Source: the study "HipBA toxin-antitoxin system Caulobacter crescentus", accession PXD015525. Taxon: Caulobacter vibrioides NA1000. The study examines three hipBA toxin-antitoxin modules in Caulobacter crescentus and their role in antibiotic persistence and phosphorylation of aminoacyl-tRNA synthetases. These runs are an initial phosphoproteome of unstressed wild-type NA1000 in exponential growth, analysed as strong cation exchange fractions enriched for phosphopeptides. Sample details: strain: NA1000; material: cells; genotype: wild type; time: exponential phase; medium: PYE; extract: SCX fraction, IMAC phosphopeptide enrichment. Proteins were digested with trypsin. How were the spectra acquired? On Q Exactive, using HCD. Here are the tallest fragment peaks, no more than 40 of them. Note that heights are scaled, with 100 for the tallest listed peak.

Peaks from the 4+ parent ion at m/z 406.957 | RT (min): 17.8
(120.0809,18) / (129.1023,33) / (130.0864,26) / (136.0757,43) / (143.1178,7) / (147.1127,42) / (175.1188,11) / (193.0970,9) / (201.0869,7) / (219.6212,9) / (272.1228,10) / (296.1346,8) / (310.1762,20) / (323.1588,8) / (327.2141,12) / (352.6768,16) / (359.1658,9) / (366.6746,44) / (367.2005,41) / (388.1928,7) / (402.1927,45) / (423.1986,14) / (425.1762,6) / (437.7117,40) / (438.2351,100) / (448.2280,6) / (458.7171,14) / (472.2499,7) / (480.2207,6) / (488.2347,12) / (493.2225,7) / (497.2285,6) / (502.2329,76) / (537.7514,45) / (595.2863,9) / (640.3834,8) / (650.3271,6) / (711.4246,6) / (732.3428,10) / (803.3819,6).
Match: ASHEGIHAAEAIAGYK
Estimated probability: 99%
Other possibilities: none
Calculated mass: 1623.8005 Da; Matched intensity: 78%; Backbone bonds with an ion: 12 of 15; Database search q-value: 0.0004; Source protein: Dihydrolipoyl dehydrogenase (CCNA_01805, A0A0H3C955); Position in protein: 324-339; Organism: Caulobacter vibrioides; Neutral mass: 1623.799 Da; Stretches of unproven order: A1-H3, G5-I6
Annotated peaks: y(1)-H2O 129.1023, y(1)-NH3 130.0864, immonium Y 136.0757, y(1) 147.1127, int. AE 201.0869, y(4)²⁺ 219.6212, int. AAE 272.1228, b(3) 296.1346, y(2) 310.1762, b(7)²⁺ 366.6746, y(3) 367.2005, b(8)²⁺ 402.1927, b(4) 425.1762, b(9)²⁺ 437.7117, y(4) 438.2351, b(10)-H2O²⁺ 493.2225, b(10)²⁺ 502.2329, b(11)²⁺ 537.7514, b(6) 595.2863, b(7) 732.3428, b(8) 803.3819